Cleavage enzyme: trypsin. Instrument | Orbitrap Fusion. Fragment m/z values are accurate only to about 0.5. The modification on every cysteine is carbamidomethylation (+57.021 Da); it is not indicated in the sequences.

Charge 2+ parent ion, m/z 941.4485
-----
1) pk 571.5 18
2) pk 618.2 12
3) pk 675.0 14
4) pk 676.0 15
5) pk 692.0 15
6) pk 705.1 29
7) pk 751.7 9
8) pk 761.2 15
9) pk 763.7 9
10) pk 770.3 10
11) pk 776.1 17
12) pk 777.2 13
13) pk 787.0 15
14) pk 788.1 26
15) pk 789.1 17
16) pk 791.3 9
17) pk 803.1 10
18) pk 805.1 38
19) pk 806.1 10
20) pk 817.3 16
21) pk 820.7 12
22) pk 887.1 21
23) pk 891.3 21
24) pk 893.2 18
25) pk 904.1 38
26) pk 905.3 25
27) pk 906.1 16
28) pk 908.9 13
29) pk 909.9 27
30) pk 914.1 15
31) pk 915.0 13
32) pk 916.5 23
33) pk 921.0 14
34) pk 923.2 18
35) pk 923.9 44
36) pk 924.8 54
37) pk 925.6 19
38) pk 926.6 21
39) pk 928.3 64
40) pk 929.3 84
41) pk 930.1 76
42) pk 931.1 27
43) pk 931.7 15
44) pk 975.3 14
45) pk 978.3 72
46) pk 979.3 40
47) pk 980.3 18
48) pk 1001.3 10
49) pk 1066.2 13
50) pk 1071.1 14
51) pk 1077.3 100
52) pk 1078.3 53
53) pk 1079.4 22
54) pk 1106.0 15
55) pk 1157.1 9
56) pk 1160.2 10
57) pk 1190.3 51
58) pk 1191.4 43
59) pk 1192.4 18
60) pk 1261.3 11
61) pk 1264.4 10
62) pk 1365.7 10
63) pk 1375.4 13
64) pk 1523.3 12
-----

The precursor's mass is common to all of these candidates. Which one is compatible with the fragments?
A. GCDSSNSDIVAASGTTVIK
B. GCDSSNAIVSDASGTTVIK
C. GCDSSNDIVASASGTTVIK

B. Ion types: b and y; matched: 8 for A, 15 for B and 8 for C.

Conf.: confident
Fragment matches: y6 at 618.2, y7 at 705.1, y8 at 776.1, y9 at 891.3, y10 at 978.3, y11 at 1077.3, y12 at 1190.3, b7 at 692.0, b8 at 805.1, b9 at 904.1, b13 at 1264.4, b16 at 1523.3, b7-NH3 at 675.0, b8-H2O at 787.0, b8-NH3 at 788.1, b9-NH3 at 887.1, b12-NH3 at 1160.2, b8-NH3 isotope at 789.1, b8 isotope at 806.1, b9 isotope at 905.3, y10 isotope at 979.3, y11 isotope at 1078.3, y12 isotope at 1191.4